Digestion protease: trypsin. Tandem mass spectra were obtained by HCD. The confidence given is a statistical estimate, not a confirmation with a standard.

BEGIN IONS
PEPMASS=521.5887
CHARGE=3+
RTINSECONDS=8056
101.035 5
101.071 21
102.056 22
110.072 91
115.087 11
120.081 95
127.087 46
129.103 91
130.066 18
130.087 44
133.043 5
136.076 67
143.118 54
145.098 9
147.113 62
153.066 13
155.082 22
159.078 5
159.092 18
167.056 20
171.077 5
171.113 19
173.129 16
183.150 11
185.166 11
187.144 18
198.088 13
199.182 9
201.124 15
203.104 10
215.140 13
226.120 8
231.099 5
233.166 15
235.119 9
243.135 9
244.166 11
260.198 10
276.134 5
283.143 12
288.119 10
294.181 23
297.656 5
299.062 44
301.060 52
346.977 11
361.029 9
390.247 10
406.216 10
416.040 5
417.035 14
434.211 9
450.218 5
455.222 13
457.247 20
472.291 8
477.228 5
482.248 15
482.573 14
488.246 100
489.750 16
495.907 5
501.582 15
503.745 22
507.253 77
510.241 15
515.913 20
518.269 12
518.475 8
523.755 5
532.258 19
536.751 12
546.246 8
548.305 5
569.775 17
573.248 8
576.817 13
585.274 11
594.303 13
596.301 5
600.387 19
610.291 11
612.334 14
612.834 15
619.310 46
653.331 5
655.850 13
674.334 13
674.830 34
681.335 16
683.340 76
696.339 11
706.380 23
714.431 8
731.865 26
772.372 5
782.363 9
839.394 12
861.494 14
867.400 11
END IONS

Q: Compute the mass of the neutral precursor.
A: (m/z − 1.00728) × 3 = 1561.744 Da.

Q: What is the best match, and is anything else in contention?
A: (carb)-GPQVRDWSHYFK
Assignment confidence: 0.99
Next best: none

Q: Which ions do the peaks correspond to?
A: 101.035 (b1), 101.071 (immonium Q), 110.072 (immonium H), 120.081 (immonium F), 129.103 (y1-H2O), 130.087 (y1-NH3), 136.076 (immonium Y), 147.113 (y1), 159.092 (immonium W), 198.088 (b2), 294.181 (y2), 297.656 (y4^2+), 434.211 (y6^2+), 457.247 (y3), 488.246 (y11^3+), 515.913 (prec-NH3^3+), 569.775 (y8^2+), 594.303 (y4), 619.310 (y9^2+), 674.334 (y10-H2O^2+), 674.830 (y10-NH3^2+), 681.335 (y5), 683.340 (y10^2+), 696.339 (b6), 731.865 (y11^2+)